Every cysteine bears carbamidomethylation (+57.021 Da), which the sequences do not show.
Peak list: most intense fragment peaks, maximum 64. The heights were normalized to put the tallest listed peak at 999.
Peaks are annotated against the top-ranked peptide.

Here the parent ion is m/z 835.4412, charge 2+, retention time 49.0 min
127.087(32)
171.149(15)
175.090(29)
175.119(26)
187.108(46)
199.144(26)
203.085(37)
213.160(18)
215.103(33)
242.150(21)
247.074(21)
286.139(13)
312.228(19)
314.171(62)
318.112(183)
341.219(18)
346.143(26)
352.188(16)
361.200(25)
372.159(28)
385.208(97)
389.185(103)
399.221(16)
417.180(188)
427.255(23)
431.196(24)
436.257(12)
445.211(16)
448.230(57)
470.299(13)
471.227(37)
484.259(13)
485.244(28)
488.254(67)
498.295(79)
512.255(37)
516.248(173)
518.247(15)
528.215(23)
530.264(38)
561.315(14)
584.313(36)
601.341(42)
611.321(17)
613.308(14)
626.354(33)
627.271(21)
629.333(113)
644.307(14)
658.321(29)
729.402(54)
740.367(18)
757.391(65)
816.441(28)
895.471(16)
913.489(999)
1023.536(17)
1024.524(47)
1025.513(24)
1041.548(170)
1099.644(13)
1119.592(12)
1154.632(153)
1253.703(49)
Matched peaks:
913.49: y8
417.18: b4
318.11: b3
516.25: b5
1041.55: y9
1154.63: y10
629.33: b6
389.19: a4
488.25: a5
757.39: b7
314.17: int(DVV)
448.23: y3
729.40: y6
1253.70: y11
1024.52: y9-NH3
187.11: int(DV-CO)
601.34: a6
203.09: b2
215.10: int(DV)
175.09: a2
816.44: y7
346.14: int(MDV)
199.14: int(VV)
175.12: y1
361.20: y2
427.26: int(DVVL)
242.15: int(LQ)
247.07: int(MD)
312.23: int(VVL)
341.22: int(VLQ)
740.37: b7-NH3
213.16: int(VL)
1023.54: y9-H2O
611.32: b6-H2O
445.21: int(MDVV)
895.47: y8-H2O
171.15: int(VV-CO)
561.32: y4
ID: AMDVVLQPSPALSWR, very strong, 99%
Mods: none
Molecular formula: C75H120N20O21S
Calculated monoisotopic mass: 1668.8658 Da
Error: +1.2 ppm
Share of listed intensity explained: 81%
From protein: Lysosomal alpha-glucosidase (GAA, P10253)
Residues: 317-331
Neutral mass: 1668.868 Da

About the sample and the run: The sample originates from Homo sapiens. Peptides were fragmented with HCD.